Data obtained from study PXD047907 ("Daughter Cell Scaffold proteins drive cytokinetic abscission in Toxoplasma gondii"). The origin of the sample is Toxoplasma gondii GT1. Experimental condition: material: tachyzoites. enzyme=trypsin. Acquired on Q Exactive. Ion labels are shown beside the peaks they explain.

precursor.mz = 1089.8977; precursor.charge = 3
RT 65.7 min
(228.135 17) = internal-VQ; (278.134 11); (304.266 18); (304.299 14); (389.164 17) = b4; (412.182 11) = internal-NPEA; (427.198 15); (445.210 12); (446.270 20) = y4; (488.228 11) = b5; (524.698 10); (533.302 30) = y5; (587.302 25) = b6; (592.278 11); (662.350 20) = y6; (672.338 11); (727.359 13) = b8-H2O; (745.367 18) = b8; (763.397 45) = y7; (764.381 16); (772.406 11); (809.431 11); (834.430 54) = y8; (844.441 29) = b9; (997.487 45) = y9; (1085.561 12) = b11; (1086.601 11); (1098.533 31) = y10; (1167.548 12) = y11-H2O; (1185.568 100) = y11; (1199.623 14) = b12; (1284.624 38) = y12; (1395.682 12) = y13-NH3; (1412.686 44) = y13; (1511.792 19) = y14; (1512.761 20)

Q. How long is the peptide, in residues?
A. Residue count: 31.

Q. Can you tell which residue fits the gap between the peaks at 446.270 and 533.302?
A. The two peaks differ by 87.032; this matches serine (S), residue mass 87.032.

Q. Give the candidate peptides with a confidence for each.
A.
#1 TTGEVVSAVLQNPEAFLVQVSTYATESGTLR (high, 99%)